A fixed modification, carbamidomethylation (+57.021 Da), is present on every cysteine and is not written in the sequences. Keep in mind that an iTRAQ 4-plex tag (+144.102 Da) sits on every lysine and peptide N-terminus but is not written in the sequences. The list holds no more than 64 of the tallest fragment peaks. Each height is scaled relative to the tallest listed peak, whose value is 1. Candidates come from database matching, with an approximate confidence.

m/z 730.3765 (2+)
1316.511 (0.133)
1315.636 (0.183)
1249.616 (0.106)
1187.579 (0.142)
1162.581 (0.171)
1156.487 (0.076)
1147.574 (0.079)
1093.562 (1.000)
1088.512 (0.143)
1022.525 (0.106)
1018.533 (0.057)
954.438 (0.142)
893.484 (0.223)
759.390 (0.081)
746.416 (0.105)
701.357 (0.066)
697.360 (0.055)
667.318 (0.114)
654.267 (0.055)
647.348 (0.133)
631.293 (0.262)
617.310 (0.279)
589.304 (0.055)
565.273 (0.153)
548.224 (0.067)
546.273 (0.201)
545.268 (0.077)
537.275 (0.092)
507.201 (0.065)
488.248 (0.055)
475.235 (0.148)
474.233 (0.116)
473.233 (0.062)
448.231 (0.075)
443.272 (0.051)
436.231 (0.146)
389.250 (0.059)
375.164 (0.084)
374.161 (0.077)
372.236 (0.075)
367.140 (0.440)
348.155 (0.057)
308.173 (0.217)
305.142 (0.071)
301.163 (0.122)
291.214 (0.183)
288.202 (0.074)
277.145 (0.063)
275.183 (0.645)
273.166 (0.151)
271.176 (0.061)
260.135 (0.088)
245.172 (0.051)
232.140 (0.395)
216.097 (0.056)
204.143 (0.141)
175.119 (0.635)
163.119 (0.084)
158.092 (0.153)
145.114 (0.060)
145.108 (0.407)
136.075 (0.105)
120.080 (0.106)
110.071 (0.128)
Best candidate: QVAEEWVNQGR
Match probability: 0.99
Theoretical neutral mass: 1458.7337 Da
Mass error: +3.2 ppm
From protein: N-acetylneuraminate lyase (Npl, Q9DCJ9)
Measured neutral mass: 1458.738 Da
Residues whose order the peaks leave open: W6-Q9
What each peak is:
145.108,tag ion
158.092,y1-NH3
175.119,y1
232.140,y2
245.172,a1
273.166,b1
372.236,b2
443.272,b3
701.357,b5
759.390,y6
1088.512,y9
1187.579,y10

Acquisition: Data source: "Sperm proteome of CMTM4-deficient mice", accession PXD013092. Sample organism: Mus musculus. The sample: material: sperm; itraq mix: Cmtm4 knockout and wild type. The protein sample was treated with trypsin for digestion. The instrument was Q Exactive.